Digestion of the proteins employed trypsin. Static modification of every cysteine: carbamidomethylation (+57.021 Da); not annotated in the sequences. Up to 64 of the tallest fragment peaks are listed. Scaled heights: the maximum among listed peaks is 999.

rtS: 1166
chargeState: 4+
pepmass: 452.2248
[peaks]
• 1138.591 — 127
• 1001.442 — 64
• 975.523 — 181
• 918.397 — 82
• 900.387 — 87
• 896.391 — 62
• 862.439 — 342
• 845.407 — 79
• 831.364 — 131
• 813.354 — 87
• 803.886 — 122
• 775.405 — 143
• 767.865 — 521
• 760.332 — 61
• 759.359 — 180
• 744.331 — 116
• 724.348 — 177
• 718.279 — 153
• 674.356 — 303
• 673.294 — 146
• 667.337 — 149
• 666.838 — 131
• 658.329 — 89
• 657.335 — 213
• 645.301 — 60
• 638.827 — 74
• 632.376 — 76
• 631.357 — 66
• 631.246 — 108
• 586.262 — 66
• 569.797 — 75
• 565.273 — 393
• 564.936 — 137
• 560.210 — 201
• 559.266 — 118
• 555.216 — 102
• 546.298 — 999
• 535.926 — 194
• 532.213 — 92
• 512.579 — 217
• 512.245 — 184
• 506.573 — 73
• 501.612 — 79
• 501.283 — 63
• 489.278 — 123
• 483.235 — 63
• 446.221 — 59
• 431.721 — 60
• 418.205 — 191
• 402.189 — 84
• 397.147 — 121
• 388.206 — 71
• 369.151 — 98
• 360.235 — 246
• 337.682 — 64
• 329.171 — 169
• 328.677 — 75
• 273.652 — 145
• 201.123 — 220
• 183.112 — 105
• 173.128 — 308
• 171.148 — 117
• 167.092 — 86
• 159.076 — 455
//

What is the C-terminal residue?
The residue is lysine (K).

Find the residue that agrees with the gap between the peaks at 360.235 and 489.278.
Between the peaks lies a gap of 129.043, matching glutamate (E), for which the residue mass is 129.043.

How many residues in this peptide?
The peptide is 17 residues long.

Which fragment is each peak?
[(360.235, "y3"), (489.278, "y4"), (546.298, "y5"), (273.652, "y5++"), (674.356, "y6"), (337.682, "y6++"), (775.405, "y7"), (388.206, "y7++"), (862.439, "y8"), (431.721, "y8++"), (975.523, "y9"), (1138.591, "y10"), (569.797, "y10++"), (666.838, "y12++"), (724.348, "y13++"), (483.235, "y13+++"), (767.865, "y14++"), (512.245, "y14+++"), (535.926, "y15+++"), (564.936, "y16+++"), (201.123, "b2"), (831.364, "b8"), (657.335, "y6-NH3"), (328.677, "y6-H2O++"), (329.171, "y6-NH3++"), (845.407, "y8-NH3"), (658.329, "y12-NH3++"), (759.359, "y14-NH3++"), (183.112, "b2-H2O"), (813.354, "b8-H2O"), (173.128, "a2"), (159.076, "internal SA"), (397.147, "internal SDGH"), (512.579, "y14+++ isotope"), (667.337, "y12++ isotope")]

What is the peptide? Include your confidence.
#1 LSASDGHYISTQGEGRK [very high, 99%]

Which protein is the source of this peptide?
Transducin/WD40 repeat-like superfamily protein (TWD40-1, F4J0P2), residues 655 to 671 (shared; other genes: 4).

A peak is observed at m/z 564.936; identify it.
At m/z 564.936 the ion is y16+++, which denotes the last 16 residues (SASDGHYISTQGEGRK), charge 3+.

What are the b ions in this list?
b2 and b8.